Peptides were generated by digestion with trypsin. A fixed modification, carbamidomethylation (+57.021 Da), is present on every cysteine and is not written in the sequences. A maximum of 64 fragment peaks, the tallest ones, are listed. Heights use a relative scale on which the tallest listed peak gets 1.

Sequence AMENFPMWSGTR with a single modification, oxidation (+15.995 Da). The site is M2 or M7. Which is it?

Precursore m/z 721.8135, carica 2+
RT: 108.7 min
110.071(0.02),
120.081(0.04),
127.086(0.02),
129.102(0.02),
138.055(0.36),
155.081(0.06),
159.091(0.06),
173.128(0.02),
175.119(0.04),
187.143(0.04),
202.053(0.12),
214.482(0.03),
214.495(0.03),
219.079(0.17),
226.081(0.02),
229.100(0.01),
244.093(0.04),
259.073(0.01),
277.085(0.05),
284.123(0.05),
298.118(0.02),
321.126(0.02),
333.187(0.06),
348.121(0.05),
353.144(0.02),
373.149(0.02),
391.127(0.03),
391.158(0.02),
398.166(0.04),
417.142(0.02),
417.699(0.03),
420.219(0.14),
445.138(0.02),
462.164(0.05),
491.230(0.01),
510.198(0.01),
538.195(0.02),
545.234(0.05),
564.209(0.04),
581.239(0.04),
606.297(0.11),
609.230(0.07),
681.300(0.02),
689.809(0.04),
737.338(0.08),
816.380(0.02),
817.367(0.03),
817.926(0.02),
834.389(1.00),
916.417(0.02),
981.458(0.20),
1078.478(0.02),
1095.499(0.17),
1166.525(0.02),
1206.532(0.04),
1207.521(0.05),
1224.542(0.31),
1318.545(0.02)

The signal assigned to y7 at 834.389, y8 at 981.458 and y10 at 1224.542 is compatible with M2 and not with M7. The modification is on M2: AM[+15.9949]ENFPMWSGTR.

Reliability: 0.99
Ions assigned:
- 120.081: Imm-F
- 155.081: b2-CH4SO
- 159.091: Imm-W
- 175.119: y1
- 219.079: b2
- 226.081: internal EN-H2O
- 229.100: internal PM
- 244.093: internal EN
- 259.073: internal M[+15.9949]E-H2O
- 277.085: internal M[+15.9949]E
- 284.123: b3-CH4SO
- 333.187: y3
- 348.121: b3
- 373.149: internal ENF-H2O
- 391.127: internal M[+15.9949]EN
- 391.158: internal ENF
- 398.166: b4-CH4SO
- 417.699: y7 2+
- 420.219: y4
- 445.138: b4-NH3
- 462.164: b4
- 491.230: y8 2+
- 538.195: internal M[+15.9949]ENF
- 545.234: b5-CH4SO
- 581.239: a5
- 606.297: y5
- 609.230: b5
- 689.809: prec-CH4SO 2+
- 737.338: y6
- 816.380: y7-H2O
- 817.367: y7-NH3
- 834.389: y7
- 981.458: y8
- 1078.478: y9-NH3
- 1095.499: y9
- 1206.532: y10-H2O
- 1207.521: y10-NH3
- 1224.542: y10